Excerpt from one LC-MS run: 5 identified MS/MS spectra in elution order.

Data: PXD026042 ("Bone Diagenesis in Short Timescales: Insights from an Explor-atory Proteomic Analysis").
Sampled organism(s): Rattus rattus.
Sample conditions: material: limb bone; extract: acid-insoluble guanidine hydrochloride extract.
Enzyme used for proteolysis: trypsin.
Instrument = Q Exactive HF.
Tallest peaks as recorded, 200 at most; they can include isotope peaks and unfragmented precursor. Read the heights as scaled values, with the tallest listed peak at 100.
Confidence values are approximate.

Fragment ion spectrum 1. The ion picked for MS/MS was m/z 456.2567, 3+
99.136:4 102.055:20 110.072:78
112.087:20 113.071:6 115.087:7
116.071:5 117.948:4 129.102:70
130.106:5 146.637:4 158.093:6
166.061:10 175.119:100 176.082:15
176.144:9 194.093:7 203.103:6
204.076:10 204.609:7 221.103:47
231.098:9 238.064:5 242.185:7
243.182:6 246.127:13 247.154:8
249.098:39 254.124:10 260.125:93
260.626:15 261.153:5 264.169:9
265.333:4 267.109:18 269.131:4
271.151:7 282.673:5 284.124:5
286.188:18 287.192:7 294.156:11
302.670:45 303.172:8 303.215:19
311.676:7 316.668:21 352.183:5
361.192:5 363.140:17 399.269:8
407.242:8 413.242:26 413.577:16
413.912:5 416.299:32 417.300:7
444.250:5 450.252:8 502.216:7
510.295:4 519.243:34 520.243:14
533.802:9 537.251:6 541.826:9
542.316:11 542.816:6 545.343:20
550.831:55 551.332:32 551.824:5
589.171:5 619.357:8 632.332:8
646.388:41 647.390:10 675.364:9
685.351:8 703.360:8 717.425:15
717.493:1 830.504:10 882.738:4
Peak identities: y1 (175.119) | b4-H2O(2+) (260.125) | imm H (110.072) | y9(2+) (550.831) | y5 (646.388) | b2-H2O (249.098) | b4-H2O (519.243) | y9(2+) M+1 (551.332) | y3 (416.299) | y10(3+) (413.242) | b5-H2O(2+) (316.668) | y4 (545.343) | a1 (102.055) | imm R-NH3 (112.087) | y2 (303.215) | y2-NH3 (286.188) | b2 (267.109) | b3-H2O (363.140) | y10(3+) M+1 (413.577) | y6 (717.425) | b4-H2O(2+) M+1 (260.626) | b4-H2O M+1 (520.243) | y9-NH3(2+) (542.316) | y5 M+1 (647.390) | y7 (830.504) | internal TE (231.098) | y4-H2O(2+) (264.169) | y9-H2O(2+) (541.826) | b6-H2O (703.360) | y7-NH3(2+) (407.242) | b5-H2O (632.332) | y3-NH3 (399.269) | precursor-H2O(3+) (450.252) | y10(2+) (619.357) | y3 M+1 (417.300) | internal NR (271.151) | y2-NH3 M+1 (287.192) | internal LK (242.185) | b4 (537.251) | internal TE-CO (203.103) | y9-NH3(2+) M+1 (542.816) | y1-NH3 (158.093) | y10(3+) M+2 (413.912) | b6(2+) (361.192) | b6-H2O(2+) (352.183) | b4(2+) (269.131)
Putative peptide: EHNRLATELKR, 99%
Modifications: none
Measured neutral mass: 1365.748 Da

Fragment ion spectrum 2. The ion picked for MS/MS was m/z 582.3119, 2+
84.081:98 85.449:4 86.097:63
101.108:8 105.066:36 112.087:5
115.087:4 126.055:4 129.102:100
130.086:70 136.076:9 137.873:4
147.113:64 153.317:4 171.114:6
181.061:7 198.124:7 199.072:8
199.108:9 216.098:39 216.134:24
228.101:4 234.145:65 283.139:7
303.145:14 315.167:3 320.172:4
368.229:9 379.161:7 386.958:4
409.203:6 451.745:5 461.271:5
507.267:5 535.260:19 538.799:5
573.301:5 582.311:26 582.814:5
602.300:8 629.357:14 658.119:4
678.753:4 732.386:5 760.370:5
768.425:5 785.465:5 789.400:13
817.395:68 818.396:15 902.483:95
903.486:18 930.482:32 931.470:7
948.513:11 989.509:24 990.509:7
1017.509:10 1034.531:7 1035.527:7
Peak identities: y1-H2O (129.102) | imm K-NH3 (84.081) | a9 (902.483) | y1-NH3 (130.086) | b8 (817.395) | y2 (234.145) | y1 (147.113) | imm L/I (86.097) | b2 (216.098) | b9 (930.482) | precursor(2+) (582.311) | y2-H2O (216.134) | a10 (989.509) | b4 (535.260) | a9 M+1 (903.486) | b8 M+1 (818.396) | y7 (629.357) | a8 (789.400) | y9 (948.513) | b10 (1017.509) | imm Y (136.076) | imm K (101.108) | b2-NH3 (199.072) | internal PAGG (283.139) | b3 (379.161) | a10 M+1 (990.509) | b8(2+) (409.203) | internal GL (171.114) | precursor(2+) M+1 (582.814) | imm R-NH3 (112.087) | y8 (785.465) | a4 (507.267) | b7 (760.370) | y8-NH3 (768.425) | precursor-H2O(2+) (573.301) | y10(2+) (538.799) | y5 (461.271) | internal YR (320.172) | internal GGLS (315.167)
Putative peptide: SQYRPAGGLSK, 99%
Modifications: none
Measured neutral mass: 1162.609 Da

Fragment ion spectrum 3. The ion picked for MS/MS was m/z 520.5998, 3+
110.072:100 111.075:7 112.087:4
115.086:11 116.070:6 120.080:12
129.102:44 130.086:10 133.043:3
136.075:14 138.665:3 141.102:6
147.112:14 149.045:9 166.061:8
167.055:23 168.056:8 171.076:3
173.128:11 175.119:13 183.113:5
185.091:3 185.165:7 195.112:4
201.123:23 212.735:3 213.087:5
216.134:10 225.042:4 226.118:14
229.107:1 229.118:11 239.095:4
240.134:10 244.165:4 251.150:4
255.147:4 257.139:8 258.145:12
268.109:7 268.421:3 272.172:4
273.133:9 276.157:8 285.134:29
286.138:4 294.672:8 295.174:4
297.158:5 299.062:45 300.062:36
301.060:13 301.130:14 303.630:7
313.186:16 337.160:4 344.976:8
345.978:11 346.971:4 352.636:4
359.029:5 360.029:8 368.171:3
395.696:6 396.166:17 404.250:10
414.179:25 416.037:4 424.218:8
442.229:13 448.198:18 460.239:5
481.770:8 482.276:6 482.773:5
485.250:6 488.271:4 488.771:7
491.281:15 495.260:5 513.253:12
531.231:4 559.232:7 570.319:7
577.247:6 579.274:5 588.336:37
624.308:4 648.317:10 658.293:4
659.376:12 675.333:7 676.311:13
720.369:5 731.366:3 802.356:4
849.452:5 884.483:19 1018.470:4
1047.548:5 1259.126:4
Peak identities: imm H (110.072) | y1-H2O (129.102) | y5 (588.336) | internal EFH (414.179) | a2 (201.123) | y8 (884.483) | internal FHY (448.198) | internal EFH-H2O (396.166) | internal PSK (313.186) | y4 (491.281) | imm Y (136.075) | y1 (147.112) | b5 (676.311) | internal PSKE (442.229) | b4 (513.253) | imm F (120.080) | y6 (659.376) | y2-H2O (258.145) | b2 (229.118) | y3 (404.250) | a5 (648.317) | y1-NH3 (130.086) | y2 (276.157) | y5(2+) (294.672) | imm H M+1 (111.075) | y5-H2O (570.319) | a4 (485.250) | internal PQA (297.158) | y9 (1047.548) | y5(2+) M+1 (295.174) | b5-H2O (658.293)
Putative peptide: VEFHYPQAPSKEK, 99%
Modifications: none
Measured neutral mass: 1558.778 Da

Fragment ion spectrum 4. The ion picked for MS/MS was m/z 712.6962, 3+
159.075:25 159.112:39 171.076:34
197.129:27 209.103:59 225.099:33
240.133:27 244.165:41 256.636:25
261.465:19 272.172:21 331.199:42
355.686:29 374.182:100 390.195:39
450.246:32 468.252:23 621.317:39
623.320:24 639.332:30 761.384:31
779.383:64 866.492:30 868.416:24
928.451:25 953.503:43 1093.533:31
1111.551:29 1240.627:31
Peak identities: b8-H2O (779.383) | b2 (209.103) | y9 (953.503) | y3 (331.199) | y2 (244.165) | b8-H2O(2+) (390.195) | b6-H2O (621.317) | internal HS (225.099) | y4-H2O (450.246) | y12 (1240.627) | b6 (639.332) | b7(2+) (355.686) | internal PV (197.129) | internal AS (159.075) | y4 (468.252)
Putative peptide: HAFSPVASVESASGEVLHSPK, 90%
Modifications: none
Measured neutral mass: 2135.067 Da

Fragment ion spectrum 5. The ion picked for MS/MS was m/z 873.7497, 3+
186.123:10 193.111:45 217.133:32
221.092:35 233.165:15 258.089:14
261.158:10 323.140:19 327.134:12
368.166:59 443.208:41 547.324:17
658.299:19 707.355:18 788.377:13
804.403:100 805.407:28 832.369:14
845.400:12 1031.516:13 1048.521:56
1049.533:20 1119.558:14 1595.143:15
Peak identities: y7 (804.403) | b3 (368.166) | y9 (1048.521) | internal PC[Carbamidomethyl]GK (443.208) | b2 (221.092) | y7 M+1 (805.407) | y9 M+1 (1049.533) | internal PC[Carbamidomethyl]GKTN (658.299) | y6 (707.355) | y5 (547.324) | y10 (1119.558) | y9-NH3 (1031.516) | internal GK (186.123) | y2 (261.158)
Putative peptide: GYFLGNDGKSC[Carbamidomethyl]LSTAPFPC[Carbamidomethyl]GKTNK, 90%
Modifications: carbamidomethylation on C11 and carbamidomethylation on C19
Measured neutral mass: 2618.227 Da